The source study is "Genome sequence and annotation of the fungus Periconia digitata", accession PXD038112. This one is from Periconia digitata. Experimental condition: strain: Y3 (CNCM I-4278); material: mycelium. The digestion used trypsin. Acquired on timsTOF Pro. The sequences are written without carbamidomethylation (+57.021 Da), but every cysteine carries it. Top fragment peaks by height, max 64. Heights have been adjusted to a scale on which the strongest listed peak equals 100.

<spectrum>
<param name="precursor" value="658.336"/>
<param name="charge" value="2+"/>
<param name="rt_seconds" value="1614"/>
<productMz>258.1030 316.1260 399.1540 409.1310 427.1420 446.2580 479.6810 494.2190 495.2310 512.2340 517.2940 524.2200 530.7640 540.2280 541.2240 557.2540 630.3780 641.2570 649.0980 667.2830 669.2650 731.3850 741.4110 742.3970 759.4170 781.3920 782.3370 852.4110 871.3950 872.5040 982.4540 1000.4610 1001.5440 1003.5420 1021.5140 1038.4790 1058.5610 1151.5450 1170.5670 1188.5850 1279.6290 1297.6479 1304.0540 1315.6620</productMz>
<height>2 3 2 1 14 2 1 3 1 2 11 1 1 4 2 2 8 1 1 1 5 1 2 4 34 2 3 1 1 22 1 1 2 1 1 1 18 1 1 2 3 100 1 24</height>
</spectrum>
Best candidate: QEGEIELAEGLK
Est. probability: 0.99
Modified residues: none; Formula: C56H94N14O22; Theoretical neutral mass: 1314.6667 Da; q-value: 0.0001; Protein: Kinesin-like protein (PDIGIT_LOCUS3882, A0A9W4U9I1); Position in protein: 688-699; Order taken from the database: Q1-E2, E9-K12
Labelled peaks: 759.4170 y7 | 1315.6620 p | 872.5040 y8 | 1058.5610 y10 | 427.1420 b4-17 | 517.2940 y5 | 630.3780 y6 | 669.2650 b6-17 | 742.3970 y7-17 | 540.2280 b5-17 | 557.2540 b5 | 1001.5440 y9 | 446.2580 y4 | 741.4110 y7-18 | 852.4110 b8-18 | 1151.5450 b11-18